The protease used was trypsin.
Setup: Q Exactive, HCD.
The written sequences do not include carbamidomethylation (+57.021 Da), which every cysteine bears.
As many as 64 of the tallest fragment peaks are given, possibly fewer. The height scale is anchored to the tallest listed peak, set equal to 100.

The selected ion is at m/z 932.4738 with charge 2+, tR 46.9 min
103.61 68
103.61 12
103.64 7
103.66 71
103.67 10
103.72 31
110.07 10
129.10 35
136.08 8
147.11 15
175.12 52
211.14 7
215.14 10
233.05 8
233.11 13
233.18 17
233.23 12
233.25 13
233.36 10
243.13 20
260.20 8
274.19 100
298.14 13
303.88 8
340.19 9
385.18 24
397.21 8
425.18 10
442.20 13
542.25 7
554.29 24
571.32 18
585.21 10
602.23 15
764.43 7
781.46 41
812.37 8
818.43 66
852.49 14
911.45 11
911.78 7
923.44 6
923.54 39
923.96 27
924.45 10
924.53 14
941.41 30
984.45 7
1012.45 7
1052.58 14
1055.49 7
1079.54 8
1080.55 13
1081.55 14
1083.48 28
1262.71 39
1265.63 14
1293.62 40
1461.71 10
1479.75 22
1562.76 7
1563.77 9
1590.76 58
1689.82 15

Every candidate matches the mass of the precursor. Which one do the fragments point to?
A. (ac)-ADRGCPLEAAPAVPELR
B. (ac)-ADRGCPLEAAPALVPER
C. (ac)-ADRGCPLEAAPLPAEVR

Best fit: C
Series b and y, matched ions: 17 for A, 17 for B and 21 for C.

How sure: high, 99%
Fragment ions:
mz,ion
175.12,y1
211.14,PL internal
215.14,LE-CO internal
243.13,LE internal
274.19,y2
298.14,PAE internal
340.19,PLE internal
385.18,b3
397.21,PAEV internal
425.18,b4-NH3
442.20,b4
542.25,b10 2+
554.29,y5-NH3
571.32,y5
585.21,b5-NH3
602.23,b5
764.43,y7-NH3
781.46,y7
812.37,b7
818.43,y15 2+
852.49,y8
923.96,parent-NH3 2+
941.41,b8
984.45,a9
1012.45,b9
1052.58,y10
1055.49,a10
1083.48,b10
1262.71,y12
1265.63,a12
1293.62,b12
1461.71,b14
1479.75,y14
1562.76,a15
1563.77,a15 isotope
1590.76,b15
1689.82,b16